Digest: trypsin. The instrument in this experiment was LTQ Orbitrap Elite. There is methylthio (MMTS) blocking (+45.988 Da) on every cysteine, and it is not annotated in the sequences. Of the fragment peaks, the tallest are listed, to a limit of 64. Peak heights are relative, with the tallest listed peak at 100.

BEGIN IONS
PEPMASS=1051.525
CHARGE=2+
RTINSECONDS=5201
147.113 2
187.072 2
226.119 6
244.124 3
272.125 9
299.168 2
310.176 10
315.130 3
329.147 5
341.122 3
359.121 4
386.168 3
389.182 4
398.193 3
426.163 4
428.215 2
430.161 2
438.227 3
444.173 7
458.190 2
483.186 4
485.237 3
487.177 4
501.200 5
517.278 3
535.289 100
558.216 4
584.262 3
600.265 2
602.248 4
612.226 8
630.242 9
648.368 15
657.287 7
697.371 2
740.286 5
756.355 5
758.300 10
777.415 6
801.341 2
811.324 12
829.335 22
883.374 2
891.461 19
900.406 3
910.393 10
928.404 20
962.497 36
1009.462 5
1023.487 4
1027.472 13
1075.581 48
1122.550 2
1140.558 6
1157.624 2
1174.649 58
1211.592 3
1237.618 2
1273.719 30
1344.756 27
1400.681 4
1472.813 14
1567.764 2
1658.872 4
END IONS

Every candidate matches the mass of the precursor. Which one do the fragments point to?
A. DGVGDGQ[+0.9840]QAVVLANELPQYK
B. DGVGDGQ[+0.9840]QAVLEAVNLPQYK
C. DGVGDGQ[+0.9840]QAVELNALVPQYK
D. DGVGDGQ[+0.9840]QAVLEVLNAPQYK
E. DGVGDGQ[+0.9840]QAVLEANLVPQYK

Answer: A

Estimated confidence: secure, 99%
Assigned peaks: 147.113 [y1], 187.072 [GQ[+0.9840] internal], 226.119 [PQ internal], 272.125 [b3], 310.176 [y2], 315.130 [GQ[+0.9840]Q internal], 329.147 [b4], 359.121 [GDGQ[+0.9840] internal], 386.168 [GQ[+0.9840]QA internal], 389.182 [PQY internal], 426.163 [b5-H2O], 428.215 [Q[+0.9840]QAV internal], 430.161 [DGQ[+0.9840]Q internal], 444.173 [b5], 483.186 [b6-H2O], 501.200 [b6], 517.278 [y4-H2O], 535.289 [y4], 612.226 [b7-H2O], 630.242 [b7], 648.368 [y5], 740.286 [b8-H2O], 758.300 [b8], 777.415 [y6], 801.341 [a9], 811.324 [b9-H2O], 829.335 [b9], 891.461 [y7], 900.406 [a10], 910.393 [b10-H2O], 928.404 [b10], 962.497 [y8], 1009.462 [b11-H2O], 1027.472 [b11], 1075.581 [y9], 1122.550 [b12-H2O], 1140.558 [b12], 1157.624 [y10-NH3], 1174.649 [y10], 1211.592 [b13], 1273.719 [y11], 1344.756 [y12], 1472.813 [y13], 1567.764 [b16], 1658.872 [y15]